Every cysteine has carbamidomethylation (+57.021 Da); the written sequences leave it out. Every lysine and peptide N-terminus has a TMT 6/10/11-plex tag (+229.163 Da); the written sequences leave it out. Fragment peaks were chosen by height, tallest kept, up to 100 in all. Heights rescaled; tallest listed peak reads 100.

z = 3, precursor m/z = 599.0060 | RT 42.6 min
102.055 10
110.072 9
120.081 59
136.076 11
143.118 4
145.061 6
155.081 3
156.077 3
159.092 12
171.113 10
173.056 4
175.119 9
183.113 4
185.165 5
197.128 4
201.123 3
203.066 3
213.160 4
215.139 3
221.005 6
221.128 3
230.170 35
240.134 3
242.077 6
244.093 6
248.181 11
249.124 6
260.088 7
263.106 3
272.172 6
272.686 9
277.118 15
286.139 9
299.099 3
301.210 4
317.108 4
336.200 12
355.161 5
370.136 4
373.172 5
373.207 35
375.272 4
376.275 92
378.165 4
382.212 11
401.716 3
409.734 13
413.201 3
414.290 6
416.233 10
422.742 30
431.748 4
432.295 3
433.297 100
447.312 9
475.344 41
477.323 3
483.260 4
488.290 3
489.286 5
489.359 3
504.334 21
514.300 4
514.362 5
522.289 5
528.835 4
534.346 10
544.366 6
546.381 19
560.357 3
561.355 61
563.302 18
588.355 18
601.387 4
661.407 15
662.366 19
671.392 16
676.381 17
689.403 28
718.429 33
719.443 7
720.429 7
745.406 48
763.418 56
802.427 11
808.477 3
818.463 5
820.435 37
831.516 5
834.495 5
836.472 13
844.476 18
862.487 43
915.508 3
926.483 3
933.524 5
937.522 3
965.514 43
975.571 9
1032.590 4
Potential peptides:
#1 ADFVTVIGSN(+0.98)GAGK - 0.45
#2 anything else - 0.55
Peaks accounted for:
y2	433.297
y1	376.275
y4	561.355
immonium F	120.081
b5	763.418
b5-H2O	745.406
b6	862.487
y7	820.435
y6-H2O²⁺	373.207
whole tag	230.170
y3	504.334
b4	662.366
b3	563.302
b6-H2O	844.476
y5	676.381
y7-H2O	802.427
y6²⁺	382.212
int IG	171.113
b2	416.233
b7	975.571
int GSN(+0.98)	260.088
int N(+0.98)GA	244.093
int GS	145.061
int GSN(+0.98)-H2O	242.077
int VI-CO	185.165
y8	933.524
a6	834.495
int IGSN(+0.98)	373.172
int GSN(+0.98)G	317.108
int N(+0.98)G	173.056
b1	301.210
int IG-CO	143.118
b8	1032.590
int VI	213.160
int VT-H2O	183.113
y7-H2O²⁺	401.716
int VT	201.123
int SN(+0.98)	203.066
y8-H2O	915.508

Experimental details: The sample was sourced from Oceanidesulfovibrio marinus. Proteolysis was carried out with trypsin. Instrument used: Q Exactive Plus. Fragmentation used: HCD.